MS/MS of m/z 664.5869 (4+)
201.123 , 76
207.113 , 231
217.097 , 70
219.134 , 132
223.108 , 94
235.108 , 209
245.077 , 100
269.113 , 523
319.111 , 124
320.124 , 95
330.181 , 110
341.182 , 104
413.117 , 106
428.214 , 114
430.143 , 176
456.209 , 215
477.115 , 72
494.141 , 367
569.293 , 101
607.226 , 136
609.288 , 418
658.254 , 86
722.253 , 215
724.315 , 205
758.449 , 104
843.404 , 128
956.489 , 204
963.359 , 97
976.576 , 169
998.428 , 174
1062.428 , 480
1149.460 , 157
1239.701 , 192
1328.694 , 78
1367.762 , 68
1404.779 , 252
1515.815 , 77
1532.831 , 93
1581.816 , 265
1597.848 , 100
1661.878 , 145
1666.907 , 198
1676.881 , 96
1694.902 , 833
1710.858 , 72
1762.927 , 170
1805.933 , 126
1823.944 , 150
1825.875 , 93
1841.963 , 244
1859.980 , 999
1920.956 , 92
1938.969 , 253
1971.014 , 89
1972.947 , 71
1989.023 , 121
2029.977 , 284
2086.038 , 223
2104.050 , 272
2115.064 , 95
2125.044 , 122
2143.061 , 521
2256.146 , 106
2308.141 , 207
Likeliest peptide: FSLGFDEPTEQPVRKNKMASNIF
Match probability: 90%
Modifications: none
Formula: C119H183N31O36S
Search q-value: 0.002
From protein: Jupiter microtubule associated homolog 1 (JPT1, Q9UK76)
Taxon: Homo sapiens
Observed mass: 2654.318 Da
Assigned peaks:
  207.113 a2
  217.097 b2-H2O
  235.108 b2
  320.124 internal GFD
  330.181 b3-H2O
  456.209 internal PTEQ
  1404.779 y12
  1515.815 y13-NH3
  1532.831 y13
  1661.878 y14
  1762.927 y15
  1841.963 y16-H2O
  1859.980 y16
  1971.014 y17-H2O
  1989.023 y17
  2086.038 y18-H2O
  2104.050 y18
  2308.141 y20

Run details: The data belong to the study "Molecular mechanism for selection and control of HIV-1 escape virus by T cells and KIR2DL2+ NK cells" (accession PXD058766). Species listed for the study: Homo sapiens and Human immunodeficiency virus 1. The sample: strain: CD4.221-C*12:02; material: B lymphoblastoid cells; treatment: HIV-1 NL4-3 PolV472A infection; genotype: virus Pol V472A mutant; time: 3 days post infection; extract: HLA class I peptides (W6/32 immunoprecipitation); fraction: even fraction pool. Digestion enzyme: none used. Mass spectrometer used: Q Exactive HF.